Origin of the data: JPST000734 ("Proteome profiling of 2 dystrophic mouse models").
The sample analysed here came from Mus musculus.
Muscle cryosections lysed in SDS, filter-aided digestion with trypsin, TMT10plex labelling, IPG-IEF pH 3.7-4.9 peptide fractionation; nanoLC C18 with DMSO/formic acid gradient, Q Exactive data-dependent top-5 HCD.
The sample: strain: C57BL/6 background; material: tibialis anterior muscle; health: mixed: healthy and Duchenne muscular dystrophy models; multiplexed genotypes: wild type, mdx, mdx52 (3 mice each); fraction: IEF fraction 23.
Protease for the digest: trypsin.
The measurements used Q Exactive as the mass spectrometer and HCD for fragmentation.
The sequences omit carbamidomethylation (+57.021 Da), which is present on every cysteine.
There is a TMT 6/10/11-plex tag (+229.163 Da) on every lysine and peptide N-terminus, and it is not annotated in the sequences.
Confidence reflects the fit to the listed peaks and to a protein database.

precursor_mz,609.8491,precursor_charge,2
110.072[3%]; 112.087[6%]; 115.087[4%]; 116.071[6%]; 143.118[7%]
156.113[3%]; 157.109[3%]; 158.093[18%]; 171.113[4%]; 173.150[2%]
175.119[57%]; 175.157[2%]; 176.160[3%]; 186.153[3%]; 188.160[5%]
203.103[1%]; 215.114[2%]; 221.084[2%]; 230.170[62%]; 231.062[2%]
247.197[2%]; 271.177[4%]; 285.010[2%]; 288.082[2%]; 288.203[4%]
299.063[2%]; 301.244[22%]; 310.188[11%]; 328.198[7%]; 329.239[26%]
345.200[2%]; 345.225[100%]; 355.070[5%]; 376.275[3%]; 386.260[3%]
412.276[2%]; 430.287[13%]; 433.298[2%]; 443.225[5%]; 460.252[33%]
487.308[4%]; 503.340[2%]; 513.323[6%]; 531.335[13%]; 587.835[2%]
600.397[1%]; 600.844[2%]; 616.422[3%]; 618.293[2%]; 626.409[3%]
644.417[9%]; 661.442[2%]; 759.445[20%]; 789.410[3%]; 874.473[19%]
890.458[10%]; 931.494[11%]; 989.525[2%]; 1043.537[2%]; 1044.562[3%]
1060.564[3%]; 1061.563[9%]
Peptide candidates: {"VTTLDN(deam)GLR": "99%"}
Molecular formula: C49[13C]4H92N13[15N]O18; Calculated monoisotopic mass: 1217.6819 Da; Precursor mass error: +1.5 ppm; Observed mass: 1217.684 Da
Annotated peaks: 112.087 -> imm(R-NH3); 143.118 -> internal-GL-CO; 157.109 -> y1-H2O; 158.093 -> y1-NH3; 171.113 -> internal-GL; 175.119 -> y1; 203.103 -> internal-TT; 230.170 -> whole tag; 231.062 -> internal-DN(deam); 271.177 -> y2-NH3; 288.082 -> internal-DN(deam)G; 288.203 -> y2; 301.244 -> a1; 328.198 -> y3-NH3; 329.239 -> b1; 345.225 -> y3; 412.276 -> b2-H2O; 430.287 -> b2; 443.225 -> y4-NH3; 460.252 -> y4; 503.340 -> a3; 513.323 -> b3-H2O; 531.335 -> b3; 600.844 -> parent-H2O 2+; 616.422 -> a4; 626.409 -> b4-H2O; 644.417 -> b4; 759.445 -> b5; 789.410 -> y7; 874.473 -> b6; 890.458 -> y8; 931.494 -> b7